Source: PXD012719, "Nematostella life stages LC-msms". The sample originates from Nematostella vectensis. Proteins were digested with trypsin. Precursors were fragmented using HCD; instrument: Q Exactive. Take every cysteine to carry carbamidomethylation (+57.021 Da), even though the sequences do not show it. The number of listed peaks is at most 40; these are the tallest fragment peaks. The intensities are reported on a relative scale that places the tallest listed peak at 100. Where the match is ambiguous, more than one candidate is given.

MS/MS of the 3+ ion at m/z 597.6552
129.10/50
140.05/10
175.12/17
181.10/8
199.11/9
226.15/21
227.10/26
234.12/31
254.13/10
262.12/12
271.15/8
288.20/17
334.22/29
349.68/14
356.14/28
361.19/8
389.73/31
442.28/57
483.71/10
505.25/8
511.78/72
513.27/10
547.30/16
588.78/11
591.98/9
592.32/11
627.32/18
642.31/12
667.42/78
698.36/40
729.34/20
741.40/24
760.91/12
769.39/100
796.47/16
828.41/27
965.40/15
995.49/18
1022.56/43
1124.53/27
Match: NRPSTAAAPEEPKPVAR [near certain, 99%]
Mods: none; Elemental formula: C76H127N25O25; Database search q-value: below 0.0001; From protein: TOG domain-containing protein (NEMVEDRAFT_v1g183698, A7RZB8); Taxon: Nematostella vectensis; Precursor neutral mass: 1789.944 Da; Order not shown by the fragments: N1-R2, P3-A6, P9-E10, P12-K13, P14-A16
Peak annotations:
* 175.12 = y1
* 199.11 = internal-PE-CO
* 226.15 = internal-PK
* 227.10 = internal-PE
* 254.13 = b2-NH3
* 271.15 = b2
* 334.22 = y6++
* 349.68 = b7++
* 356.14 = internal-PEE
* 389.73 = y7-H2O++
* 442.28 = y4
* 511.78 = y9++
* 547.30 = y10++
* 591.98 = parent-NH3+++
* 592.32 = parent-NH3+++ iso1
* 627.32 = b6
* 667.42 = y6
* 698.36 = b7
* 741.40 = a8
* 760.91 = y15++
* 769.39 = b8
* 796.47 = y7
* 995.49 = b10
* 1022.56 = y9
* 1124.53 = b11